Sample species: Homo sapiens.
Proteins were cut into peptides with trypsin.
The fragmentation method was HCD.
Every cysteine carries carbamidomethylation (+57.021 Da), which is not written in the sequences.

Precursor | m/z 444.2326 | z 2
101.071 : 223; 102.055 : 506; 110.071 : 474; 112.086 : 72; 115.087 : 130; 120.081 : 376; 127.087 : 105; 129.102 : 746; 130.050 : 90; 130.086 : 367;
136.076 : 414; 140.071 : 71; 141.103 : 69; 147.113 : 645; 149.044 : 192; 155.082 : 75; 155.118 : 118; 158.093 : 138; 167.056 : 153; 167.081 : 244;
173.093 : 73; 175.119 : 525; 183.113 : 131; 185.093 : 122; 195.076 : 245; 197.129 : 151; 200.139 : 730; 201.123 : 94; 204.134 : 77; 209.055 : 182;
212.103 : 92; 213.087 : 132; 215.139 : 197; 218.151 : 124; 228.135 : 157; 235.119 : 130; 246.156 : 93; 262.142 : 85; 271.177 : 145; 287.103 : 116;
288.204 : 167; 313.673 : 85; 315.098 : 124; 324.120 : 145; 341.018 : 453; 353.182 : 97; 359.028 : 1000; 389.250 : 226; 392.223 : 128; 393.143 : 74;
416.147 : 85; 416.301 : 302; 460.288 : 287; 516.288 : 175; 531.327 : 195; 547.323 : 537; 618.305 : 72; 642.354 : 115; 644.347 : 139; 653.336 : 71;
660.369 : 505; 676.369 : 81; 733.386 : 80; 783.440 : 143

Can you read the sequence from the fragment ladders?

Converting the precursor at m/z 444.2326 (2+) to neutral mass gives 886.451 Da.

y ions: C-terminus first, starting mass water plus a proton (19.018):
y1 175.119: +156.101 = R
y2 288.204: +113.085 = L/I
y3 389.250: +101.046 = T
y4 460.288: +71.038 = A
y5 547.323: +87.035 = S
y6 676.369: +129.046 = E
y7 733.386: +57.017 = G
Gap from the last y ion to MH+: 154.07 = a mass that would fit G + P

From a start of one proton (1.007), the b ions read from the N-terminal end:
b? 155.082: +154.075 = a mass that would fit G + P
b? 212.103: +57.021 = G

These singly charged ions give only part of the sequence: {154.075}GESATLR. L is written for L/I.

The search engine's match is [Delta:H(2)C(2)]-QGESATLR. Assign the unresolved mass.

[Delta:H(2)C(2)]-Q accounts for the 154.075 gap (calc. 154.074).
The peptide's calculated mass is 886.451 Da.

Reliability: very likely, 85%
Fragment annotation:
mz,ion
101.071,Imm-Q
102.055,Imm-E
112.086,Imm-R-NH3
127.087,a1
155.082,b1
158.093,y1-NH3
175.119,y1
195.076,b2-NH3
212.103,b2
271.177,y2-NH3
288.204,y2
324.120,b3-NH3
389.250,y3
460.288,y4
547.323,y5
676.369,y6
733.386,y7